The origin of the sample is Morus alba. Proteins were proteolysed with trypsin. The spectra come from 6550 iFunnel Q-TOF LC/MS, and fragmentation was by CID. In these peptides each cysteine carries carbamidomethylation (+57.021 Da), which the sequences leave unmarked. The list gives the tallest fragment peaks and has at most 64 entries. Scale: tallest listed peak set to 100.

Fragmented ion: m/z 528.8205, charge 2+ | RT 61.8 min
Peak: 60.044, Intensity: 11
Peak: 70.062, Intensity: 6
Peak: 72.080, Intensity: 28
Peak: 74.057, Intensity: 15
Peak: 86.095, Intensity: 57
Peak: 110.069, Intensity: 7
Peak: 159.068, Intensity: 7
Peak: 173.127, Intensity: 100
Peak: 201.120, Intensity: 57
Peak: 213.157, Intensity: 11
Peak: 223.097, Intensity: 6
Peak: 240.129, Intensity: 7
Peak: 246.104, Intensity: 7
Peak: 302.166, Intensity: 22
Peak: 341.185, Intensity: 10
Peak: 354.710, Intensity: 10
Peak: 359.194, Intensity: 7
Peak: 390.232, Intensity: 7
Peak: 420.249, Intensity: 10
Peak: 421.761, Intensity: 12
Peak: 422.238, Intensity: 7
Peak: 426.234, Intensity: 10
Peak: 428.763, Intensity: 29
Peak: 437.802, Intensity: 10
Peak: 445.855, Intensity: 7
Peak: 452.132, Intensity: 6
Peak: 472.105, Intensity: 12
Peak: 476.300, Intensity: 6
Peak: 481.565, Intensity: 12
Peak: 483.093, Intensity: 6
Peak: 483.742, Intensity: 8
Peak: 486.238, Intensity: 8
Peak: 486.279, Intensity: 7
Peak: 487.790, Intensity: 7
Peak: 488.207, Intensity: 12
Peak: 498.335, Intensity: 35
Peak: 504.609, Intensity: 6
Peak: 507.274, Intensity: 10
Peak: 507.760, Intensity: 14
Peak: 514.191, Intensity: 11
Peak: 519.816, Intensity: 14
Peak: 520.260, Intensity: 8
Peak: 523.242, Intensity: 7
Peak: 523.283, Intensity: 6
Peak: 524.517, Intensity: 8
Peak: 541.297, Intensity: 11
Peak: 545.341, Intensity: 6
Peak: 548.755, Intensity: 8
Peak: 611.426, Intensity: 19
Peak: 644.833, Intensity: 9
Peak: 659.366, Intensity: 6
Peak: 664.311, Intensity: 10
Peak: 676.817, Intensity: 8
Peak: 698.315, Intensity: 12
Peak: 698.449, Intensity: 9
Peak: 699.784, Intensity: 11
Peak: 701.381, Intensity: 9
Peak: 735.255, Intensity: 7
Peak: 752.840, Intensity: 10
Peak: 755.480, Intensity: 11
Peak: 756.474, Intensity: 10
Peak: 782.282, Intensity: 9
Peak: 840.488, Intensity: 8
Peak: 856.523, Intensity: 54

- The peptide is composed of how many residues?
  The peptide has 10 residues.

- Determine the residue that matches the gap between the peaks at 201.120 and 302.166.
  With a residue mass of 101.048, threonine (T) matches the gap of 101.046.

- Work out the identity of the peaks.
  498.335	y4
611.426	y5
698.449	y6
755.480	y7
856.523	y8
428.763	y8(2+)
201.120	b2
302.166	b3
359.194	b4
420.249	y8-NH3(2+)
476.300	y9-H2O(2+)
341.185	b4-H2O
541.297	b6-H2O
60.044	a1
173.127	a2
519.816	parent-H2O(2+)
70.062	imm. P
86.095	imm. L/I

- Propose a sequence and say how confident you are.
  SITGSLPLIR 0.90

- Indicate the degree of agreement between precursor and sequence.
  Since the calculated m/z is 528.8242, the error works out to -7.0 ppm.

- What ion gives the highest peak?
  Identity of m/z 173.127: a2 - the first 2 residues (SI), charge 1+, minus CO.